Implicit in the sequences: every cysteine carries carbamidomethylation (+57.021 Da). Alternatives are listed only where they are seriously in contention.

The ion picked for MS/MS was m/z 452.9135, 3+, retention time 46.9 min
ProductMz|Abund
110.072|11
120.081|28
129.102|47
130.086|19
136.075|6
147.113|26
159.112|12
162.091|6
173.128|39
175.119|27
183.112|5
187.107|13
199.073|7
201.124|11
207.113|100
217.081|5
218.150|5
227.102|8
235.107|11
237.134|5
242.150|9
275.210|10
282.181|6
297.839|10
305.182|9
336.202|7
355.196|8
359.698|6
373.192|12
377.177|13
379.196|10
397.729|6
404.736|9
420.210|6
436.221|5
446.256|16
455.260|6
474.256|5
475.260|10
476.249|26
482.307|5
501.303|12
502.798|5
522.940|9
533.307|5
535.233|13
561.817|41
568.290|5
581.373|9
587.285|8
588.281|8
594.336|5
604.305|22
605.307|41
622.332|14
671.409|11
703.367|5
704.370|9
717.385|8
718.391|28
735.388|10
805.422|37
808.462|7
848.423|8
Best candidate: SFGGVTHGLPEKK (almost certain, 99%)
Monoisotopic mass: 1355.7197 Da; Error: -0.8 ppm; From protein: Very long-chain specific acyl-CoA dehydrogenase, mitochondrial (Acadvl, P50544); Location: 288-300; Species: Mus musculus; Residues whose order the peaks leave open: S1-F2, G4-V5, G8-L9, P10-E11
What each peak is: y1 = 147.113, y2 = 275.210, y4 = 501.303, y6 = 671.409, y6^2 = 336.202, y7 = 808.462, y7^2 = 404.736, y8^2 = 455.260, y10^2 = 533.307, y11^2 = 561.817, b2 = 235.107, y1-H2O = 129.102, y1-NH3 = 130.086, y4-H2O^2 = 242.150, y8-H2O^2 = 446.256, a2 = 207.113, PEK internal = 355.196, imm H = 110.072, imm F = 120.081

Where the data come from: This one is from Mus musculus. Sample details: genotype: wild type; material: skeletal muscle; extract: integral membrane fraction (carbonate-extracted); time: adult. For digestion, trypsin was used.